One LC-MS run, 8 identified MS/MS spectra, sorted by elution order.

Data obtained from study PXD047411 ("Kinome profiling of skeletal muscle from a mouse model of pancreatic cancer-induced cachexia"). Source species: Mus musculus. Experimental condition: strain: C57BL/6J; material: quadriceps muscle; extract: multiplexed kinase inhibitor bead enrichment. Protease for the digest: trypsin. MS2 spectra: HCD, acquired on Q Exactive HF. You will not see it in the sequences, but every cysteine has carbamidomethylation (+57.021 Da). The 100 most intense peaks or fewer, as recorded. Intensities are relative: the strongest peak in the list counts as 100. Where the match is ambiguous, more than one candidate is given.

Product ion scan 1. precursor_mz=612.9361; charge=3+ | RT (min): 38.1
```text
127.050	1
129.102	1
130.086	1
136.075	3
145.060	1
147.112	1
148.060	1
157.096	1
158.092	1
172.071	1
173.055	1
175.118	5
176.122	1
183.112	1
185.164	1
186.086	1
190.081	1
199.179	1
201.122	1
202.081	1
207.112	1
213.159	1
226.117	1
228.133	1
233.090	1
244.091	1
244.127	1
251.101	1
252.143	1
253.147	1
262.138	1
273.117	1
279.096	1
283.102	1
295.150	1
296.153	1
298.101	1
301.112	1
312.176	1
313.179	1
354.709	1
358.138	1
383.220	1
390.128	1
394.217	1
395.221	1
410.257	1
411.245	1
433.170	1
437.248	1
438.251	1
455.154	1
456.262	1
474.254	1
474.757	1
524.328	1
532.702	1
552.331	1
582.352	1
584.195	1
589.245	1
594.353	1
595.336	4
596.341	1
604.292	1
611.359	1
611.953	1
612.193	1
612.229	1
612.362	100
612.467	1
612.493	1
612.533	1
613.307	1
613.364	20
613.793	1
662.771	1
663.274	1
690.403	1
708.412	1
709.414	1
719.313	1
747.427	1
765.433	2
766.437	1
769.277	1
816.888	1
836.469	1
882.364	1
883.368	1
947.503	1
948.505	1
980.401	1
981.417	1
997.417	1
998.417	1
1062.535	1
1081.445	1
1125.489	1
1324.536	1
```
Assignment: DGQVINETSQHHDDLE 90%
Annotated peaks: 148.060 y1, 980.401 y8, 1081.445 y9, 1324.536 y11, 662.771 y11++, 719.313 y12++, 173.055 b2, 301.112 b3, 283.102 b3-H2O, 145.060 a2, 273.117 a3, 663.274 y11++ M+1

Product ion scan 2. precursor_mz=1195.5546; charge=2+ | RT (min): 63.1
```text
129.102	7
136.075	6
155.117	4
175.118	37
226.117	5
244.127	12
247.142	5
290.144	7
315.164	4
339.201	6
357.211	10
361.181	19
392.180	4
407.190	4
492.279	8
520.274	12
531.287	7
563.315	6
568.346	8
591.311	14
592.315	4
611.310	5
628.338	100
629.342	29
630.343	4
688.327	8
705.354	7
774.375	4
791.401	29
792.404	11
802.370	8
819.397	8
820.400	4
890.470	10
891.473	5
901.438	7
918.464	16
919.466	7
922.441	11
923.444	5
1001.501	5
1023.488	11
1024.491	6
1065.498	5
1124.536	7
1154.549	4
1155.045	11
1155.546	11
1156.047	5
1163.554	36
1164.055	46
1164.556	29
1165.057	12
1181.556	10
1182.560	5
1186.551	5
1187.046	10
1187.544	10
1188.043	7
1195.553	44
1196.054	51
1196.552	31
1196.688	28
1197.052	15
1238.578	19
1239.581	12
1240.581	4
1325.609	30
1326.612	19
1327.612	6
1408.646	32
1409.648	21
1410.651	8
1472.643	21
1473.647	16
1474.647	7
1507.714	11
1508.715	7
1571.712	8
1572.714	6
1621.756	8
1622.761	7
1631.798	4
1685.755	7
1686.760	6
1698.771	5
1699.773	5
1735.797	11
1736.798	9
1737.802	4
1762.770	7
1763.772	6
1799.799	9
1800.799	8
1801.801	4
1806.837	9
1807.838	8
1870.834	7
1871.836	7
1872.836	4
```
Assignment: KDLYANNVM[Oxidation]SGGTTMYPGIADR 99%
Annotated peaks: 175.118 y1, 290.144 y2, 361.181 y3, 531.287 y5, 628.338 y6, 791.401 y7, 922.441 y8, 1023.488 y9, 1124.536 y10, 1181.556 y11, 1238.578 y12, 1325.609 y13, 1472.643 y14, 1571.712 y15, 1685.755 y16, 1799.799 y17, 1870.834 y18, 244.127 b2, 357.211 b3, 520.274 b4, 591.311 b5, 705.354 b6, 819.397 b7, 918.464 b8, 1065.498 b9, 1762.770 b16, 611.310 y6-NH3, 774.375 y7-NH3, 1163.554 y11-H2O, 1408.646 y14-CH4SO, 1507.714 y15-CH4SO, 1621.756 y16-CH4SO, 1735.797 y17-CH4SO, 1806.837 y18-CH4SO, 226.117 b2-H2O, 339.201 b3-H2O, 688.327 b6-NH3, 802.370 b7-NH3, 901.438 b8-NH3, 1001.501 b9-CH4SO, 1698.771 b16-CH4SO, 492.279 a4, 563.315 a5, 890.470 a8, 1186.551 p-H2O++, 1187.046 p-NH3++, 1195.553 p++, 392.180 internal DLY, 136.075 imm(Y), 592.315 b5 M+1, 629.342 y6 M+1, 630.343 y6 M+2, 792.404 y7 M+1, 820.400 b7 M+1, 891.473 a8 M+1, 919.466 b8 M+1, 923.444 y8 M+1, 1024.491 y9 M+1, 1164.556 y11-H2O M+1, 1182.560 y11 M+1, 1187.544 p-NH3++ M+1, 1188.043 p-NH3++ M+2, 1196.054 p++ M+1, 1196.552 p++ M+2, 1197.052 p++ M+3, 1239.581 y12 M+1, 1240.581 y12 M+2, 1326.612 y13 M+1, 1327.612 y13 M+2, 1409.648 y14-CH4SO M+1, 1410.651 y14-CH4SO M+2, 1473.647 y14 M+1, 1474.647 y14 M+2, 1508.715 y15-CH4SO M+1, 1572.714 y15 M+1, 1622.761 y16-CH4SO M+1, 1686.760 y16 M+1, 1699.773 b16-CH4SO M+1, 1736.798 y17-CH4SO M+1, 1737.802 y17-CH4SO M+2, 1763.772 b16 M+1, 1800.799 y17 M+1, 1801.801 y17 M+2, 1807.838 y18-CH4SO M+1, 1871.836 y18 M+1, 1872.836 y18 M+2

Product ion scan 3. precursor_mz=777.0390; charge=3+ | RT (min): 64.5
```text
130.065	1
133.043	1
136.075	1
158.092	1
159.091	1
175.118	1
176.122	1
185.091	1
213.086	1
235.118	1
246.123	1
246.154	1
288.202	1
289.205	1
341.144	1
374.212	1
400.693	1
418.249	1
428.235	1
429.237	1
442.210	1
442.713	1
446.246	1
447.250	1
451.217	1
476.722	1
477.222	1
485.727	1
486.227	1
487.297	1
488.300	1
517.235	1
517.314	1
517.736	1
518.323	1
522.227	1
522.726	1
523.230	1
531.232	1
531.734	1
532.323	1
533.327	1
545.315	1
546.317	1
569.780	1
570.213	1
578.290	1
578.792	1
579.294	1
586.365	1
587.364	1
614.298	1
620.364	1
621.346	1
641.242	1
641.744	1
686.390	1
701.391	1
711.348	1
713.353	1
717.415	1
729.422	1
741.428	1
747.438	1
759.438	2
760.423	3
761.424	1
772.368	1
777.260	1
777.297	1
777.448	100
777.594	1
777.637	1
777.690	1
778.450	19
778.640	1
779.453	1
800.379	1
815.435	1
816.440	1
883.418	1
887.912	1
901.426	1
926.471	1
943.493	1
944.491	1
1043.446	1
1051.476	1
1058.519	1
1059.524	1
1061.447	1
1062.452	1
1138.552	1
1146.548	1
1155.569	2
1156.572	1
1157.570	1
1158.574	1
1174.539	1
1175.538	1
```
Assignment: HPLHEWTCLPDQNDVIQAR 99%
Annotated peaks: 175.118 y1, 246.154 y2, 374.212 y3, 487.297 y4, 586.365 y5, 701.391 y6, 815.435 y7, 943.493 y8, 1058.519 y9, 1155.569 y10, 578.290 y10++, 235.118 b2, 614.298 b5, 800.379 b6, 400.693 b6++, 901.426 b7, 451.217 b7++, 1061.447 b8, 531.232 b8++, 1174.539 b9, 158.092 y1-NH3, 926.471 y8-NH3, 1138.552 y10-NH3, 569.780 y10-NH3++, 883.418 b7-H2O, 442.210 b7-H2O++, 1043.446 b8-H2O, 522.227 b8-H2O++, 1146.548 a9, 341.144 internal PDQ, 570.213 internal PDQND, 133.043 imm(C(cam)), 159.091 imm(W), 176.122 y1 M+1, 442.713 b7-H2O++ M+1, 488.300 y4 M+1, 522.726 b8-H2O++ M+1, 523.230 b8-H2O++ M+2, 531.734 b8++ M+1, 578.792 y10++ M+1, 579.294 y10++ M+2, 587.364 y5 M+1, 816.440 y7 M+1, 944.491 y8 M+1, 1059.524 y9 M+1, 1062.452 b8 M+1, 1156.572 y10 M+1, 1157.570 y10 M+2, 1158.574 y10 M+3, 1175.538 b9 M+1

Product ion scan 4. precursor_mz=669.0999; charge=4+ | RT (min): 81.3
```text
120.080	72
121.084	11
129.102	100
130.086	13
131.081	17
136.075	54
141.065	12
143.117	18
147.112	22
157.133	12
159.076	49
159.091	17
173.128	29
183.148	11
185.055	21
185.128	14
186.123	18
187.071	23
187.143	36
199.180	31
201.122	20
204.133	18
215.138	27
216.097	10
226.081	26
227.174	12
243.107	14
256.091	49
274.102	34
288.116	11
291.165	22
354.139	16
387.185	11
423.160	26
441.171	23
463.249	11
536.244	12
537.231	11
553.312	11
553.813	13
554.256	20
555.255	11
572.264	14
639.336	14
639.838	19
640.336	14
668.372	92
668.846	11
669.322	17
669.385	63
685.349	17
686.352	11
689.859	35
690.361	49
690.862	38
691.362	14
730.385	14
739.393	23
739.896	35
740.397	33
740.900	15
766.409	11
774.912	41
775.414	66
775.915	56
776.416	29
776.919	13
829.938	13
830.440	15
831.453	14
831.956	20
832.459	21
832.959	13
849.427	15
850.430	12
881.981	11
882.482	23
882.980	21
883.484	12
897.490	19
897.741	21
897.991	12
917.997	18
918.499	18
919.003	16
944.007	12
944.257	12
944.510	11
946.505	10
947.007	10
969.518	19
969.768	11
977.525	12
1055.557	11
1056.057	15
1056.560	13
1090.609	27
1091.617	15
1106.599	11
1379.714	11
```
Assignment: DSALVTWNKPNDGGKPITNYILEK 90%
Annotated peaks: 147.112 y1, 1090.609 y9, 829.938 y15++, 274.102 b3, 387.185 b4, 129.102 y1-H2O, 130.086 y1-NH3, 185.055 b2-H2O, 256.091 b3-H2O, 136.075 imm(Y), 159.091 imm(W), 830.440 y15++ M+1, 1091.617 y9 M+1

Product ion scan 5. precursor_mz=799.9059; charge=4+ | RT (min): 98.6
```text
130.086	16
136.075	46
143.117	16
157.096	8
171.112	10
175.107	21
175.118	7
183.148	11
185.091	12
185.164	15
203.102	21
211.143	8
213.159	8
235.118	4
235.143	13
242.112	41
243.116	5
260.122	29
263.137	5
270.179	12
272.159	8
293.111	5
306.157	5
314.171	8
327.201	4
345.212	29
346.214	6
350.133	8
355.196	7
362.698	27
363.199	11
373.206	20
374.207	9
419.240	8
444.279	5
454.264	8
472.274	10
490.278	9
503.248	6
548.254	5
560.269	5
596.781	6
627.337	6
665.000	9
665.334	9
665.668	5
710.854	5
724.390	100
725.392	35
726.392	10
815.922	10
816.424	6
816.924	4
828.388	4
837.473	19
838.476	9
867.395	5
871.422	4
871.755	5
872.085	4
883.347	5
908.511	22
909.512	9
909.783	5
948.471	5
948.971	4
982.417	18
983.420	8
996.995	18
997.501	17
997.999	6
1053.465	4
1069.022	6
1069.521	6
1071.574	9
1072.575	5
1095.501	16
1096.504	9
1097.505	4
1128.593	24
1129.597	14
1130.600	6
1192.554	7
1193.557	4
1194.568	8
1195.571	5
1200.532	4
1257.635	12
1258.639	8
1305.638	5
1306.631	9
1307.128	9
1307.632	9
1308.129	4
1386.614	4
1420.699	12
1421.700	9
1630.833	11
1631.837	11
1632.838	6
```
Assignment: TTGIVLDSGDGVTHNVPIYEGYALPHAIMR 99%
Annotated peaks: 175.118 y1, 306.157 y2, 419.240 y3, 490.278 y4, 627.337 y5, 314.171 y5++, 724.390 y6, 362.698 y6++, 837.473 y7, 908.511 y8, 1071.574 y9, 1128.593 y10, 1257.635 y11, 1420.699 y12, 710.854 y12++, 1630.833 y14, 815.922 y14++, 1306.631 y24++, 871.422 y24+++, 203.102 b2, 260.122 b3, 373.206 b4, 472.274 b5, 185.091 b2-H2O, 242.112 b3-H2O, 355.196 b4-H2O, 454.264 b5-H2O, 175.107 a2, 345.212 a4, 444.279 a5, 143.117 internal GI-CO, 157.096 internal GV, 171.112 internal GI, 183.148 internal PI-CO, 185.164 internal IV-CO, 211.143 internal PI, 213.159 internal IV, 235.118 internal PH, 270.179 internal GIV, 272.159 internal TGI, 293.111 internal YE, 350.133 internal YEG, 374.207 internal PIY, 503.248 internal PIYE, 560.269 internal PIYEG, 136.075 imm(Y), 243.116 b3-H2O M+1, 346.214 a4 M+1, 363.199 y6++ M+1, 725.392 y6 M+1, 726.392 y6 M+2, 816.424 y14++ M+1, 816.924 y14++ M+2, 838.476 y7 M+1, 871.755 y24+++ M+1, 872.085 y24+++ M+2, 909.512 y8 M+1, 1072.575 y9 M+1, 1129.597 y10 M+1, 1130.600 y10 M+2, 1258.639 y11 M+1, 1307.128 y24++ M+1, 1307.632 y24++ M+2, 1308.129 y24++ M+3, 1421.700 y12 M+1, 1631.837 y14 M+1, 1632.838 y14 M+2

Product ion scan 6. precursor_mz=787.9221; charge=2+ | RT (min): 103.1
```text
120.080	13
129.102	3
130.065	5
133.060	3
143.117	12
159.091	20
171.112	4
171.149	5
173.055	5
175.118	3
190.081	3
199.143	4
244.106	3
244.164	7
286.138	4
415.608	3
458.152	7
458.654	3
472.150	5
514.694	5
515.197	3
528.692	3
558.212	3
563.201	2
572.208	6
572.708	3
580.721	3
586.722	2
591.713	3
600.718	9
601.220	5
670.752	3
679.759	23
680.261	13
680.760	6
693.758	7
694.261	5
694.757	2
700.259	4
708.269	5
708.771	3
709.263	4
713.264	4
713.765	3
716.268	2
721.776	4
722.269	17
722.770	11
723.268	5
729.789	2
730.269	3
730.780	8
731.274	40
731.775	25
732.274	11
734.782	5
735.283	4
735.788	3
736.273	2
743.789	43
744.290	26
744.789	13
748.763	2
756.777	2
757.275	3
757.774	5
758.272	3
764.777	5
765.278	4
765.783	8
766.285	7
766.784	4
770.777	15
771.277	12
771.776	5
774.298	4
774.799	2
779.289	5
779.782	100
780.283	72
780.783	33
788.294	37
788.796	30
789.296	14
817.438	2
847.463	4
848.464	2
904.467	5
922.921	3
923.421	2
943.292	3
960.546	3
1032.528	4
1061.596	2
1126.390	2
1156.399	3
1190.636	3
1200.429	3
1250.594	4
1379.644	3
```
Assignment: GIDVETIAEVYPIR 90%
Annotated peaks: 175.118 y1, 847.463 y7, 960.546 y8, 1061.596 y9, 1190.636 y10, 171.112 b2, 286.138 b3, 143.117 a2, 848.464 y7 M+1

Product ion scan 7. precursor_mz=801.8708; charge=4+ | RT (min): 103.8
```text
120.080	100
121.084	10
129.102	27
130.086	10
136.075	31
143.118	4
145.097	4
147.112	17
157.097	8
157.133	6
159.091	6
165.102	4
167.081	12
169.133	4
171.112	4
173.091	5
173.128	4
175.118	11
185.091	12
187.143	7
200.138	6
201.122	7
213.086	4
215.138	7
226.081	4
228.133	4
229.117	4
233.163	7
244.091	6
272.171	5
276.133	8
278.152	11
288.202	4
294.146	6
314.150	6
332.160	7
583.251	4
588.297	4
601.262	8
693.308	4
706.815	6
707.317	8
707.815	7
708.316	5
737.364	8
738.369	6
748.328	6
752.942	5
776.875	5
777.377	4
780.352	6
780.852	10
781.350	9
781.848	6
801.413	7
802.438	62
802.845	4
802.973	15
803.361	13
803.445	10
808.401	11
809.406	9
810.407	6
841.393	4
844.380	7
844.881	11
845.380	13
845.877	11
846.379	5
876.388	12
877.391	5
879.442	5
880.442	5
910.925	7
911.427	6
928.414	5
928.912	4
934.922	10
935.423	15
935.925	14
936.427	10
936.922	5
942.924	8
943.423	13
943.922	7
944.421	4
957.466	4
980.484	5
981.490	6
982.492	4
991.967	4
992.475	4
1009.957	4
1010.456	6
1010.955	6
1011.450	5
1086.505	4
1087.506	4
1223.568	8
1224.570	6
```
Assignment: CPETLFQPSFIGM[Oxidation]ESAGIHETTYNSIMK 90%
Annotated peaks: 147.112 y1, 278.152 y2, 957.466 y8, 1086.505 y9, 1223.568 y10, 942.924 y17++, 601.262 b5, 748.328 b6, 876.388 b7, 129.102 y1-H2O, 130.086 y1-NH3, 737.364 y6-H2O, 910.925 y17-CH4SO++, 583.251 b5-H2O, 314.150 internal PSF-H2O, 332.160 internal PSF, 588.297 internal PETLF, 120.080 imm(F), 136.075 imm(Y), 121.084 imm(F) M+1, 738.369 y6-H2O M+1, 877.391 b7 M+1, 911.427 y17-CH4SO++ M+1, 943.423 y17++ M+1, 943.922 y17++ M+2, 944.421 y17++ M+3, 1087.506 y9 M+1, 1224.570 y10 M+1

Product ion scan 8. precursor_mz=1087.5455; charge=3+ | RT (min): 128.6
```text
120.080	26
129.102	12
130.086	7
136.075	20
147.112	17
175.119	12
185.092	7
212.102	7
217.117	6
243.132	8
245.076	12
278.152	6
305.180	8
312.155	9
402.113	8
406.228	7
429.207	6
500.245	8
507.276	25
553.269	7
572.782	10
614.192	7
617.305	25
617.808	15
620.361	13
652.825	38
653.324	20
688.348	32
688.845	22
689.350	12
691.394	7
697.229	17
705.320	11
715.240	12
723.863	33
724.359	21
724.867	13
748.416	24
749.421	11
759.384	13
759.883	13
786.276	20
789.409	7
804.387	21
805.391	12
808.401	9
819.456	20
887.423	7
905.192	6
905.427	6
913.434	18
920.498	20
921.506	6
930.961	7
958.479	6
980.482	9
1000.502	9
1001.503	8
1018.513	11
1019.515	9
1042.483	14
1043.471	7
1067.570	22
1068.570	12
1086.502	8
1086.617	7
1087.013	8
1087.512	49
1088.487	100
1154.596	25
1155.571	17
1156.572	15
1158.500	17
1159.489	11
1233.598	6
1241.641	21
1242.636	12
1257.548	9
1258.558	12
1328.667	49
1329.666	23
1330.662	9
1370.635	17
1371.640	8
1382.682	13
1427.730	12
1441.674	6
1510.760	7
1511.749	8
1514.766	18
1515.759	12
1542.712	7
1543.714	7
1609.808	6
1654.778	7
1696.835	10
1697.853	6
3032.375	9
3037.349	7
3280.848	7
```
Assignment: YGVQEQVTISGAAAAAASASVSSSFTAGAITTGTK 99%
Annotated peaks: 147.112 y1, 305.180 y3, 406.228 y4, 507.276 y5, 620.361 y6, 691.394 y7, 748.416 y8, 819.456 y9, 920.498 y10, 1067.570 y11, 1154.596 y12, 1241.641 y13, 1328.667 y14, 1427.730 y15, 1514.766 y16, 705.320 b6, 804.387 b7, 905.427 b8, 1018.513 b9, 1233.598 b12, 129.102 y1-H2O, 130.086 y1-NH3, 1511.749 y33-H2O++, 887.423 b8-H2O, 1000.502 b9-H2O, 120.080 imm(F), 136.075 imm(Y), 749.421 y8 M+1, 805.391 b7 M+1, 921.506 y10 M+1, 1001.503 b9-H2O M+1, 1019.515 b9 M+1, 1068.570 y11 M+1, 1242.636 y13 M+1, 1329.666 y14 M+1, 1330.662 y14 M+2, 1515.759 y16 M+1
Probable co-eluting peptide: ETVFSVQNLIEGLEYEFR/2 at m/z 1087.04, with 175.119 y1, 913.434 y7, 1042.483 y8, 1155.571 y9, 1382.682 y11, 1609.808 y13